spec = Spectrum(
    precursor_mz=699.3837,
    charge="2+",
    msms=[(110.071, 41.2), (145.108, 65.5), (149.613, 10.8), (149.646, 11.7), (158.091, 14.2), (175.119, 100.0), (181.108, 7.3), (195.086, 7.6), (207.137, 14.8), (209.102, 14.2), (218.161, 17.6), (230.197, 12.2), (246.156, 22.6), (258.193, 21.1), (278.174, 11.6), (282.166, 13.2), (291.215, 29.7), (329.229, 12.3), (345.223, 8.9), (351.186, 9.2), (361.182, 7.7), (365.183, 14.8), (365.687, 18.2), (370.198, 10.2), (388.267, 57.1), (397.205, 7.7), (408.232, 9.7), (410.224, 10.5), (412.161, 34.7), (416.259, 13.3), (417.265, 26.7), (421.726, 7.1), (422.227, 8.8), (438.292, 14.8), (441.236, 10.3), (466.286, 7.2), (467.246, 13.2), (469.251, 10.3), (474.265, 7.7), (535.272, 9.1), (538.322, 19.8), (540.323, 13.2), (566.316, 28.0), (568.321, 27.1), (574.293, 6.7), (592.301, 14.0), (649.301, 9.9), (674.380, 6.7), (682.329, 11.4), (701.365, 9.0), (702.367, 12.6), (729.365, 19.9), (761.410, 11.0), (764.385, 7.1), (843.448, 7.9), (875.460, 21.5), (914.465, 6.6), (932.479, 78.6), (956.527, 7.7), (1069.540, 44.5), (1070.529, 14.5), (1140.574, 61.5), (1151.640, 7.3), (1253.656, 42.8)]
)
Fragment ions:
ion	m/z
y1 +R	175.119
y3 +AD	361.182
y4 +I	474.265
y6 +SI	674.380
y7 +S	761.410
y8 +N	875.460
y9 +G	932.479
y10 +H	1069.540
y10^2	535.272
y11 +A	1140.574
b1 +(+144.10)-I	258.193
b2 +A	329.229
b3 +H	466.286
y1-NH3	158.091
y9-H2O	914.465
b7-H2O^2	397.205
a1	230.197
a3	438.292
imm(H)	110.071
tag ion	145.108
Likeliest peptide: (+144.10)-IAHGNSSIIADR [99%]
Modifications: an iTRAQ 4-plex tag on the N-terminus
Elemental formula: C56[13C]3H100N19[15N]O19
Calculated mass: 1396.7545 Da
Bond coverage: 9 of 11
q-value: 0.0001
Protein's organism: Mus musculus
Termini: one end was not made by the enzyme
Stretches of unproven order: S7-I8, A10-D11

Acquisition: Species of origin: Mus musculus. Enzyme used for proteolysis: trypsin. Acquired on Q Exactive.